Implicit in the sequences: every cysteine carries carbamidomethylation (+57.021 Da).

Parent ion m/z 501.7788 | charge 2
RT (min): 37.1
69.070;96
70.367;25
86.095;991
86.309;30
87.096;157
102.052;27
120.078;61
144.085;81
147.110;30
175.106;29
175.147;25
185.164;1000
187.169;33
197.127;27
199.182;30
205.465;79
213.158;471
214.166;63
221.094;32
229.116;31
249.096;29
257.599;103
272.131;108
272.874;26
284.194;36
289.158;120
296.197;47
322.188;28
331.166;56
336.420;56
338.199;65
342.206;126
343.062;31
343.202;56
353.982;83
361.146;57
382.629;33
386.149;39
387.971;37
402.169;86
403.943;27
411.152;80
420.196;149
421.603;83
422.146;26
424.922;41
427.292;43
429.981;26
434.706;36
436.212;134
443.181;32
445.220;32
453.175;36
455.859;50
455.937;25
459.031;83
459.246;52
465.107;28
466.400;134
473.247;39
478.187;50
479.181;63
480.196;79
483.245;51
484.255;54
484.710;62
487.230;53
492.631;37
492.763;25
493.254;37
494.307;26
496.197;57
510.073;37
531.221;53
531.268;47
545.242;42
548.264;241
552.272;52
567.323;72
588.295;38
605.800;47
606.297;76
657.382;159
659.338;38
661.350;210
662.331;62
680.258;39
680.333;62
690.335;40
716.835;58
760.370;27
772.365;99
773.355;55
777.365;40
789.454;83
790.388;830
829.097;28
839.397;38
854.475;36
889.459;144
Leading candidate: IVEIQMNR, 0.90
Molecular formula: C42H75N13O13S
Explained intensity: 51%
Backbone bonds with an ion: 6 of 7
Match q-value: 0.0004
Order not fixed by the main ion series: N7-R8
Fragment matches:
| m/z | ion |
|---|---|
| 86.095 | L/I immonium |
| 185.164 | a2 |
| 213.158 | b2 |
| 272.131 | y2-17 |
| 289.158 | y2 |
| 342.206 | b3 |
| 420.196 | y3 |
| 492.763 | precursor-18^2 |
| 493.254 | precursor-17^2 |
| 548.264 | y4 |
| 661.350 | y5 |
| 772.365 | y6-18 |
| 773.355 | y6-17 |
| 790.388 | y6 |
| 889.459 | y7 |

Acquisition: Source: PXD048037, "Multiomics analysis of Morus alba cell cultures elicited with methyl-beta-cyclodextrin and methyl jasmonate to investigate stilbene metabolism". The sample material stems from Morus alba. Digestion was done with trypsin. Recorded with CID fragmentation (instrument: 6550 iFunnel Q-TOF LC/MS).